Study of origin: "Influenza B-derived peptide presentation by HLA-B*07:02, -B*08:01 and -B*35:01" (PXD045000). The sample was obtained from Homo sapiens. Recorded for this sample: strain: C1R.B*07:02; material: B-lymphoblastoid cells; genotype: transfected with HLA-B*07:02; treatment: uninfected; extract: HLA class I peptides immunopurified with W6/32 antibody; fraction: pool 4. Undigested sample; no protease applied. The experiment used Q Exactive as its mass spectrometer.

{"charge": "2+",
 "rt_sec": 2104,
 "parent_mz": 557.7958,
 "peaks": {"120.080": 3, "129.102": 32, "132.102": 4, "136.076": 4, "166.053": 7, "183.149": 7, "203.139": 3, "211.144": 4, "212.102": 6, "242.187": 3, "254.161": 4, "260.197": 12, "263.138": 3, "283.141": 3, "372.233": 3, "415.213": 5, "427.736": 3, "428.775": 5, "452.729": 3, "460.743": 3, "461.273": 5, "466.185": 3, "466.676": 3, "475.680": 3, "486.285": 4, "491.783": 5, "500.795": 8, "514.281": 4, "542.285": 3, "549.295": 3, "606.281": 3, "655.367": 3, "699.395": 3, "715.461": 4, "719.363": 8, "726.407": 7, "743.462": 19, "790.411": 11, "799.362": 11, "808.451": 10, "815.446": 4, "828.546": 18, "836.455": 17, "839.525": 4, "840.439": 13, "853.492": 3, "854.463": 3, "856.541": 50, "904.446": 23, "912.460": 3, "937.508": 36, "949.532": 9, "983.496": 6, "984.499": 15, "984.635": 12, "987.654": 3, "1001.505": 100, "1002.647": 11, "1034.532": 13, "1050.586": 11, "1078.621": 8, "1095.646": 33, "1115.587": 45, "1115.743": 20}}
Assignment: LPNALRFHM[Oxidation] 99%
Mass error: +1.5 ppm | Share of listed intensity explained: 28% | Backbone bonds with an ion: 6 of 8 | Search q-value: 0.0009 | Measured neutral mass: 1113.577 Da
Marked peaks:
1001.505 → y(8)
904.446 → y(7)
790.411 → y(6)
949.532 → b(8)
719.363 → y(5)
726.407 → y(6)-CH4SO
183.149 → a(2)
166.053 → y(1)
211.144 → b(2)
283.141 → int(PNA)
120.080 → F immonium
655.367 → y(5)-CH4SO
606.281 → y(4)
452.729 → y(7)^2+
699.395 → int(PNALRF)
542.285 → y(4)-CH4SO